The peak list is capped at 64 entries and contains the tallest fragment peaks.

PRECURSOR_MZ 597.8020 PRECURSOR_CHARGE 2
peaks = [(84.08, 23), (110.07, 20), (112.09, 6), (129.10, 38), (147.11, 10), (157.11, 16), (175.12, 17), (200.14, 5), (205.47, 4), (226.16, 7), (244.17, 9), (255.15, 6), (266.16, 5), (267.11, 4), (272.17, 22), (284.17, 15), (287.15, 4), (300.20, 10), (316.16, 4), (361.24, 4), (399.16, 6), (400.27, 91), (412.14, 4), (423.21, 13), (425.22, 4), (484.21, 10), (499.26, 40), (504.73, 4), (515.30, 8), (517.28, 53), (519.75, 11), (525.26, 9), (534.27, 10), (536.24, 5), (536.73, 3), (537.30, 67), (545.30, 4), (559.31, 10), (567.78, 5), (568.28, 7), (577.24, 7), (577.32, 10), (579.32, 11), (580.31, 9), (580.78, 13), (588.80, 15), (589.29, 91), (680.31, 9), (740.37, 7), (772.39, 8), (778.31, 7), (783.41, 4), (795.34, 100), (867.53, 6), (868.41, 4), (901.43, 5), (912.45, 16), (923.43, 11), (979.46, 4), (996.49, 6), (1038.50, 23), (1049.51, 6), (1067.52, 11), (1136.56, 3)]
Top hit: RHEQEDKPR (very high, 99%)
PTMs: none | Elemental formula: C48H79N19O17 | Theoretical neutral mass: 1193.5901 Da | Bond coverage: 7 of 8 | Observed mass: 1193.589 Da
Labelled peaks: 84.08 = K-NH3 immonium | 110.07 = H immonium | 112.09 = R-NH3 immonium | 157.11 = y1-H2O | 175.12 = y1 | 226.16 = internal-KP | 255.15 = y2-NH3 | 267.11 = internal-HE | 272.17 = y2 | 400.27 = y3 | 423.21 = b3 | 515.30 = y4 | 519.75 = y8++ | 588.80 = precursor-H2O++ | 589.29 = precursor-NH3++ | 680.31 = b5 | 772.39 = y6 | 778.31 = b6-NH3 | 795.34 = b6 | 901.43 = y7 | 923.43 = b7 | 1038.50 = y8

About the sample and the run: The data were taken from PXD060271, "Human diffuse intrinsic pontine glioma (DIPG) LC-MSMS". Species: Homo sapiens. The study examines how H3.3K27M oncohistones drive CREB5/ID1 expression to sustain stem-like states in diffuse intrinsic pontine glioma (DIPG) cells, and how CREB5 works with the chromatin remodeler BRG1. This dataset is an anti-Flag immunoprecipitation mass spectrometry experiment in DIPG cells, comparing a Flag-tagged bait with an empty vector control. Peptides were produced with trypsin as the protease. Acquisition: HCD on Q Exactive HF.